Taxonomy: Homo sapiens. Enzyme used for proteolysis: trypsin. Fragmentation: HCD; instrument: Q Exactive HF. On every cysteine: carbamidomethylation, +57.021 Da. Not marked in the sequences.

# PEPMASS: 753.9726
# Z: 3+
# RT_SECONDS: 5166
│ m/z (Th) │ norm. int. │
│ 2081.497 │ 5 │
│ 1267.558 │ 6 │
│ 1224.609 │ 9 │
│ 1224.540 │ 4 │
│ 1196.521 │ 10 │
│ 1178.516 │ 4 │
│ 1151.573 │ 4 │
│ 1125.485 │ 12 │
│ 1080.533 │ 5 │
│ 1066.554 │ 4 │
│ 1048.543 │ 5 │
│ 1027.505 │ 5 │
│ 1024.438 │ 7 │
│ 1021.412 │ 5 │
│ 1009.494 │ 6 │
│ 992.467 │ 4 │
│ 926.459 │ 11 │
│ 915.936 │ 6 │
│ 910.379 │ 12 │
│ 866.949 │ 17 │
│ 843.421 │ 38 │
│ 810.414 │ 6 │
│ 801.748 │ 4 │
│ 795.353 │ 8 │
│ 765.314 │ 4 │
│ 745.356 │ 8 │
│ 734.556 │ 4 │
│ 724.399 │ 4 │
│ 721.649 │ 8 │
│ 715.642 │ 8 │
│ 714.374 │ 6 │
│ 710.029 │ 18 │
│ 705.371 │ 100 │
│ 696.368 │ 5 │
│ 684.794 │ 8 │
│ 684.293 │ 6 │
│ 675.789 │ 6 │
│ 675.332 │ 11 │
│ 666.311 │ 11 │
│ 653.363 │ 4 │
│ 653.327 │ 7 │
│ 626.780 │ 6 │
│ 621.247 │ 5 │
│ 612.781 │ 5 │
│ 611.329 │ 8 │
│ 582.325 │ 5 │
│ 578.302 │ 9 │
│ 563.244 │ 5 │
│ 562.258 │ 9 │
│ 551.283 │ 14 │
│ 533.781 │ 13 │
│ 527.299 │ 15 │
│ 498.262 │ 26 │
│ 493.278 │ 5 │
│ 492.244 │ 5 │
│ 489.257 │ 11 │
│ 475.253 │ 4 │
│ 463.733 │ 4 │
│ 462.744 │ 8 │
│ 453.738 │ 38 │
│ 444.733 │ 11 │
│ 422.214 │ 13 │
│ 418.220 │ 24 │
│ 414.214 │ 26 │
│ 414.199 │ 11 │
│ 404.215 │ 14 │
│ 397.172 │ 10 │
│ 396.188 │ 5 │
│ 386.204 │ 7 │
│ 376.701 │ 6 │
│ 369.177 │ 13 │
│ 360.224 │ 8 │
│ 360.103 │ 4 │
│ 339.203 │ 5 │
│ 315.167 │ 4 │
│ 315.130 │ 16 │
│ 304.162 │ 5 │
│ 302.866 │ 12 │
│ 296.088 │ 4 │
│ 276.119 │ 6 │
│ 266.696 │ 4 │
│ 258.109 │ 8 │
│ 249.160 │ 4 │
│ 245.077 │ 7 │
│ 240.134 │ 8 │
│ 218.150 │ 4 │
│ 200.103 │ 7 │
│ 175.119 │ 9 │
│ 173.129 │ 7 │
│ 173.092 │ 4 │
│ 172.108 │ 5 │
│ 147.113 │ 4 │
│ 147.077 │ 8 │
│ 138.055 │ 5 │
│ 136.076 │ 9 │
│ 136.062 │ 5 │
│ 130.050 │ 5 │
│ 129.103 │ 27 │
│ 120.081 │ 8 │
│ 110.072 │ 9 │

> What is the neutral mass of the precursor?
That works out to 2258.896 Da: (m/z − 1.00728) × 3.

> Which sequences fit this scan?
IYHLPDAES[Phospho]DEDEDFKEQ
Probability: 0.99
Other contenders: none

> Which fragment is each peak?
147.077 = y1 | 276.119 = y2 | 404.215 = y3 | 551.283 = y4 | 666.311 = y5 | 795.353 = y6 | 910.379 = y7 | 414.214 = b3 | 527.299 = b4 | 810.414 = b7 | 130.050 = y1-NH3 | 258.109 = y2-H2O | 386.204 = y3-H2O | 1021.412 = y8-H2O | 562.258 = b10-H3PO4²⁺ | 626.780 = b11-H3PO4²⁺ | 684.293 = b12-H3PO4²⁺ | 249.160 = a2 | 360.103 = int. DED | 110.072 = immonium H | 120.081 = immonium F | 136.076 = immonium Y | 684.794 = b12-H3PO4²⁺+i

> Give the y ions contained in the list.
y1, y2, y3, y4, y5, y6 and y7.

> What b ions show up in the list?
b3, b4 and b7.

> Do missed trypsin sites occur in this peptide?
1 in total, after K16.